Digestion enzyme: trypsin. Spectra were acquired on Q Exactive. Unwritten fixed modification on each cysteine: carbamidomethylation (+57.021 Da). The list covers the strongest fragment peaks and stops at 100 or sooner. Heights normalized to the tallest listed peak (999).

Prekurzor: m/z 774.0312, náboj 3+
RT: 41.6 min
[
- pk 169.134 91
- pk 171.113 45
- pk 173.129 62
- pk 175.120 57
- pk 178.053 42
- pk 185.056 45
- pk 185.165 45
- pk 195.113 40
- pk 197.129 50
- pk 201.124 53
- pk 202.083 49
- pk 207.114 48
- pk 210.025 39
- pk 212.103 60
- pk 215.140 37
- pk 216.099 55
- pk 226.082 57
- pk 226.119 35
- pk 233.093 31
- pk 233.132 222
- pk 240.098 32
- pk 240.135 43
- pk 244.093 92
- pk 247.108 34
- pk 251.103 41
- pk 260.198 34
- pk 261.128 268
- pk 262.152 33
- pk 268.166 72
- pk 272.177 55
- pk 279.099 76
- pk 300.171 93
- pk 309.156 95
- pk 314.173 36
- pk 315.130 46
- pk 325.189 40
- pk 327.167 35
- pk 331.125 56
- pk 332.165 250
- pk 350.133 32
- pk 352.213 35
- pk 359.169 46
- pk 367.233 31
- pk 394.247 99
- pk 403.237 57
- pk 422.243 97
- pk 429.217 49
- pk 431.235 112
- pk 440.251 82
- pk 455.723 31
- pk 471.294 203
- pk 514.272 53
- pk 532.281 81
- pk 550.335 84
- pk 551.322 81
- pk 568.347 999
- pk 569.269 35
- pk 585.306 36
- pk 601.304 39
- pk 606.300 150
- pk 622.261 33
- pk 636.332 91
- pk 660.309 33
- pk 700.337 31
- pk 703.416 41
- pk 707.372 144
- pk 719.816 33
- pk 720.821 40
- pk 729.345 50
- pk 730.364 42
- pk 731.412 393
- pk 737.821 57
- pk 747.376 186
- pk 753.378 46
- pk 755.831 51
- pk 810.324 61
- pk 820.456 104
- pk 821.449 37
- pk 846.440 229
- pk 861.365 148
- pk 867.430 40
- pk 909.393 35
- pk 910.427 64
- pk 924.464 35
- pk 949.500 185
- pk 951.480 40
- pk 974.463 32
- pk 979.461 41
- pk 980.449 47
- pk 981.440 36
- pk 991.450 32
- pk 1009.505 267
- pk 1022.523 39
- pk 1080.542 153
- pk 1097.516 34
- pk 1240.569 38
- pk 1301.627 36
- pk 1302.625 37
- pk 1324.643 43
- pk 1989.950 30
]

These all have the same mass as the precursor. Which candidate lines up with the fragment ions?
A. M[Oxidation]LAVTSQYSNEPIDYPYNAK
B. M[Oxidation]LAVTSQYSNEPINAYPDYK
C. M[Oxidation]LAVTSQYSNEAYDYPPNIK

C fits best.

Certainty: 0.99
Peak annotations: 171.113 -> int AV, 173.129 -> int VT-28, 195.113 -> int PP, 197.129 -> b2-64, 201.124 -> int VT, 202.083 -> int SN, 212.103 -> int PN, 216.099 -> int SQ, 226.082 -> int NE-18, 233.093 -> int YS-18, 233.132 -> a2, 244.093 -> int NE, 251.103 -> int YS, 260.198 -> y2, 261.128 -> b2, 268.166 -> b3-64, 279.099 -> int YD, 309.156 -> int PPN, 315.130 -> int NEA, 325.189 -> int PNI, 331.125 -> int SNE, 332.165 -> b3, 350.133 -> int AYD, 367.233 -> b4-64, 403.237 -> a4, 422.243 -> int PPNI, 431.235 -> b4, 471.294 -> y4, 514.272 -> b5-18, 532.281 -> b5, 551.322 -> y5-17, 568.347 -> y5, 601.304 -> b6-18, 731.412 -> y6, 747.376 -> b7, 846.440 -> y7, 979.461 -> b9-18, 980.449 -> b9-17, 1009.505 -> y8, 1080.542 -> y9, 1240.569 -> b11